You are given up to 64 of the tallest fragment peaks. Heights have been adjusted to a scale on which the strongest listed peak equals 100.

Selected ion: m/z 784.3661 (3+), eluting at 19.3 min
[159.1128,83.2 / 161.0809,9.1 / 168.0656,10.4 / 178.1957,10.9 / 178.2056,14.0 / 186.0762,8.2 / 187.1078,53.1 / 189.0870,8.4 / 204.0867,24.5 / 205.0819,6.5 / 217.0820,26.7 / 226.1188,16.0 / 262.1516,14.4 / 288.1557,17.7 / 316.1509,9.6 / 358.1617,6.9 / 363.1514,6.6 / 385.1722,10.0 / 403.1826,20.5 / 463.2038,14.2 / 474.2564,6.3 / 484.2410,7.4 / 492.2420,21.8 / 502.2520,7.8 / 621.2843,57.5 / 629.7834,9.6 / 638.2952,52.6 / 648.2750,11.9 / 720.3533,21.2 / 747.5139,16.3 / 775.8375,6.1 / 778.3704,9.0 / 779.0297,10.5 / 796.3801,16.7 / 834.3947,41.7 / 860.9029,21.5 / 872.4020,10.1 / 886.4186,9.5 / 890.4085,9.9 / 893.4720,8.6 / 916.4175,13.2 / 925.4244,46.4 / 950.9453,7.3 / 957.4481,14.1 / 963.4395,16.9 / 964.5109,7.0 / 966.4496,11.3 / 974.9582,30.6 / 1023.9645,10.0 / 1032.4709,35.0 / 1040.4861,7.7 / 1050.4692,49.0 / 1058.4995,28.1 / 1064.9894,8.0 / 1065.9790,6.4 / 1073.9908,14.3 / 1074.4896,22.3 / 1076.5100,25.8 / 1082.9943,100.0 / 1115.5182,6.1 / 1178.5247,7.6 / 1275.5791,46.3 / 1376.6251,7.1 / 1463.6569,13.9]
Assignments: 262.1516 is y2 +SR; 492.2420 is y4 +TE; 621.2843 is y5 +E; 720.3533 is y6 +V; 834.3947 is y7 +N; 963.4395 is y8 +E; 1050.4692 is y9 +S; 1178.5247 is y10 +Q; 1275.5791 is y11 +P; 638.2952 is y11^2; 1376.6251 is y12 +T; 1463.6569 is y13 +S; 796.3801 is y14^2 +K; 860.9029 is y15^2 +E; 925.4244 is y16^2 +E; 974.9582 is y17^2 +V; 1032.4709 is y18^2 +D; 1082.9943 is y19^2 +T; 187.1078 is b2 +SV; 288.1557 is b3 +T; 403.1826 is b4 +D; 502.2520 is b5 +V; 1076.5100 is b10; 629.7834 is y11-NH3^2; 916.4175 is y16-H2O^2; 966.4496 is y17-NH3^2; 1023.9645 is y18-NH3^2; 1073.9908 is y19-H2O^2; 1074.4896 is y19-NH3^2; 385.1722 is b4-H2O; 484.2410 is b5-H2O; 957.4481 is b9-H2O; 1058.4995 is b10-H2O; 159.1128 is a2; 474.2564 is a5; 778.3704 is p-H2O^3; 189.0870 is ST internal; 217.0820 is TD internal; 226.1188 is PQ internal; 316.1509 is VTD internal; 358.1617 is VEE internal
Leading candidate: SVTDVEEKSTPQSENVETESR, probability 99%
Error: -0.3 ppm; Source protein: Uncharacterized protein (LOC112289049, A0A2K1JTI2); Residues: 19-39; Observed mass: 2350.076 Da; Stretches of unproven order: S1-V2, T18-E19, S20-R21

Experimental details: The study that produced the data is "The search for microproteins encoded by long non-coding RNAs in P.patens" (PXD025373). Species: Physcomitrium patens. Sample conditions: material: gametophore; extract: endogenous peptides. Take into account that no protease digestion was applied to these peptides. Note that the data were acquired on Q Exactive HF with HCD fragmentation.